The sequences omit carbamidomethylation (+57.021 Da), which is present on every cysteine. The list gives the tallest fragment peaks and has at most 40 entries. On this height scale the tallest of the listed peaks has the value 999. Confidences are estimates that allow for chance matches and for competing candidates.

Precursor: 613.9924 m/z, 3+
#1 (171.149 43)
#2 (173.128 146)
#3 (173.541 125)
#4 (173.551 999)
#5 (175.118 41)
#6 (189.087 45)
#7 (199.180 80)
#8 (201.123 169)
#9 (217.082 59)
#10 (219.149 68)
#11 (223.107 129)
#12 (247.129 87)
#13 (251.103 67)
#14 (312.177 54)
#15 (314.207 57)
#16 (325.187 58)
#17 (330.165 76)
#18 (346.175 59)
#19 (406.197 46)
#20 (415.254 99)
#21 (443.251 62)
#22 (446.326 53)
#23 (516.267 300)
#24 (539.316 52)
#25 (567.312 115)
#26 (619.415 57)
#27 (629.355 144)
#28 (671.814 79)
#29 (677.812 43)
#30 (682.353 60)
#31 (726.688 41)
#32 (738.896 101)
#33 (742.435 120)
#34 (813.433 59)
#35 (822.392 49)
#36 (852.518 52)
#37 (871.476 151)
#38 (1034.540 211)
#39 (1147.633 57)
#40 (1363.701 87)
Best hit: YSILSELYELIGFHR
Probability: 0.99
Modified residues: none | Elemental formula: C87H130N20O24 | Calculated mass: 1838.9567 Da | Precursor error: -0.7 ppm | Bonds covered: 11 of 14 | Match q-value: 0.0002 | Protein: Trafficking protein particle complex subunit 9 (Trappc9, Q3U0M1) | Species: Mus musculus | Precursor neutral mass: 1838.955 Da | Order not shown by the fragments: Y1-S2, S5-E6, G12-F13
Peak annotations:
#1 (171.149 43) (n/a)
#2 (173.128 146) (n/a)
#3 (173.541 125) (n/a)
#4 (173.551 999) (n/a)
#5 (175.118 41) (y1)
#6 (189.087 45) (n/a)
#7 (199.180 80) (n/a)
#8 (201.123 169) (n/a)
#9 (217.082 59) (n/a)
#10 (219.149 68) (n/a)
#11 (223.107 129) (a2)
#12 (247.129 87) (n/a)
#13 (251.103 67) (b2)
#14 (312.177 54) (y2)
#15 (314.207 57) (internal SIL)
#16 (325.187 58) (n/a)
#17 (330.165 76) (internal LSE)
#18 (346.175 59) (b3-H2O)
#19 (406.197 46) (internal ELY)
#20 (415.254 99) (n/a)
#21 (443.251 62) (internal ILSE)
#22 (446.326 53) (n/a)
#23 (516.267 300) (y4)
#24 (539.316 52) (n/a)
#25 (567.312 115) (n/a)
#26 (619.415 57) (n/a)
#27 (629.355 144) (y5)
#28 (671.814 79) (n/a)
#29 (677.812 43) (n/a)
#30 (682.353 60) (y11++)
#31 (726.688 41) (n/a)
#32 (738.896 101) (y12++)
#33 (742.435 120) (y6)
#34 (813.433 59) (n/a)
#35 (822.392 49) (n/a)
#36 (852.518 52) (n/a)
#37 (871.476 151) (y7)
#38 (1034.540 211) (y8)
#39 (1147.633 57) (y9)
#40 (1363.701 87) (y11)

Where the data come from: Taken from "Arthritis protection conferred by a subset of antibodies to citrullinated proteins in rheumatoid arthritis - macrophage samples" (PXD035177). Sampled organism(s): Mus musculus. Experimental condition: material: macrophage protein extract; treatment: LPS stimulation overnight; dose: 500 ng/ml LPS; extract: immunoprecipitation with biotinylated monoclonal antibody. Proteins were subjected to digestion with trypsin. Fragmentation by HCD; spectra measured on Orbitrap Fusion Lumos.